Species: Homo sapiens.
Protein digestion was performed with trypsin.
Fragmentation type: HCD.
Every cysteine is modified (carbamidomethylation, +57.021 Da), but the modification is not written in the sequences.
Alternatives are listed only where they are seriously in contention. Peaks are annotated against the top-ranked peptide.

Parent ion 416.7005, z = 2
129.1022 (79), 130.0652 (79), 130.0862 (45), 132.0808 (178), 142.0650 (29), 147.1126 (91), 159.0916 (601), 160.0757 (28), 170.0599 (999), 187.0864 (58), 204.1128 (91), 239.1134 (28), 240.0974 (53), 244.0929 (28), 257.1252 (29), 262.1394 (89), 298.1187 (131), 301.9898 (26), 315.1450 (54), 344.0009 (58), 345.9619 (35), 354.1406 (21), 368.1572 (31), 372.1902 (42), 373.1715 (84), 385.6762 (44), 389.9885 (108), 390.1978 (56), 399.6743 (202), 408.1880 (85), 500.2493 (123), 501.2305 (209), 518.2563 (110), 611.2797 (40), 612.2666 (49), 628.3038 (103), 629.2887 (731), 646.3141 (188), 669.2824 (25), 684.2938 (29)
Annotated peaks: 129.10 = y1-18, 130.09 = y1-17, 147.11 = y1, 159.09 = W immonium, 244.09 = int(QD), 257.13 = int(QQ), 262.14 = y2, 298.12 = b2-17, 315.15 = b2, 372.19 = y3-18, 373.17 = y3-17, 390.20 = y3, 408.19 = precursor-17^2, 500.25 = y4-18, 501.23 = y4-17, 518.26 = y4, 628.30 = y5-18, 629.29 = y5-17, 646.31 = y5
Peptide: WQQQDK (99%)
Formula: C36H53N11O12 | Explained intensity: 57% | Protein: IgG receptor FcRn large subunit p51 (FCGRT, P55899) | Position in protein: 164-169 | Organism: Homo sapiens | Observed mass: 831.386 Da | Residues the ladder does not order: none